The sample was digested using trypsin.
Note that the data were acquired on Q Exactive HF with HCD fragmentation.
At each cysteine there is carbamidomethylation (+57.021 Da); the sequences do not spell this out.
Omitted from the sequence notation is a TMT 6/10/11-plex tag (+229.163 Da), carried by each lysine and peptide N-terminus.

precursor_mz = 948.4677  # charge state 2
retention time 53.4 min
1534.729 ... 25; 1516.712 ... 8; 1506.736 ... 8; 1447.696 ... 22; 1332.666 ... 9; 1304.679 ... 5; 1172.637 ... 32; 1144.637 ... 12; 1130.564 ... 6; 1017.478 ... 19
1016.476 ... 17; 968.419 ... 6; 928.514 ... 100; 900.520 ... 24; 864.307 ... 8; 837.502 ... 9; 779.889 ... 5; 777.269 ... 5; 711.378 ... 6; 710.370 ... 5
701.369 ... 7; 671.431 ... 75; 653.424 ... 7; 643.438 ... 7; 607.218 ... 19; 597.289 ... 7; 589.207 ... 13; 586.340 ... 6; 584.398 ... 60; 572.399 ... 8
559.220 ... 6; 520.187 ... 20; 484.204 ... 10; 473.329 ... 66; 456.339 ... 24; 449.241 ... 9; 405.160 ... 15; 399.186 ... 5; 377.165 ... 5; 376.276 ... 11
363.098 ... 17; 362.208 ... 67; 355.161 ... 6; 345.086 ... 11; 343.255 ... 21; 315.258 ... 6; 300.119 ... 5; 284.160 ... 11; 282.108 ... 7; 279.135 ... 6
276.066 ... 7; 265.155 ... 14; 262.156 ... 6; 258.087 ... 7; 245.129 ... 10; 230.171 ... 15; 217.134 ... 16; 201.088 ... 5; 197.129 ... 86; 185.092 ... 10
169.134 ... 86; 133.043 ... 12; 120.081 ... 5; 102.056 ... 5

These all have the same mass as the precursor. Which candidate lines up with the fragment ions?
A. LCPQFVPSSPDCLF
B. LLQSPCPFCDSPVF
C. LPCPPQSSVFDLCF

B (LLQSPCPFCDSPVF).

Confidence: firm
Peak identities: {"b6": 928.514, "internal PV-CO": 169.134, "internal PV": 197.129, "b4": 671.431, "y3": 362.208, "b3": 584.398, "b8": 1172.637, "b11": 1534.729, "b2": 456.339, "a6": 900.520, "b10": 1447.696, "b1": 343.255, "internal PFCD": 520.187, "internal PFCDS": 607.218, "internal CDS": 363.098, "internal PF-CO": 217.134, "tag ion": 230.171, "internal CPF": 405.160, "y2": 265.155, "imm. C(cam)": 133.043, "a8": 1144.637, "internal CDS-H2O": 345.086, "internal SPV": 284.160, "internal PF": 245.129, "internal SP": 185.092, "y4": 449.241, "b9": 1332.666, "b11-H2O": 1516.712, "a11": 1506.736, "a4": 643.438, "b4-H2O": 653.424, "internal CD": 276.066, "internal DSP-H2O": 282.108, "a1": 315.258, "y8": 968.419, "internal DSP": 300.119, "imm. F": 120.081, "internal PCPFCD": 777.269, "internal DSPV": 399.186, "a9": 1304.679}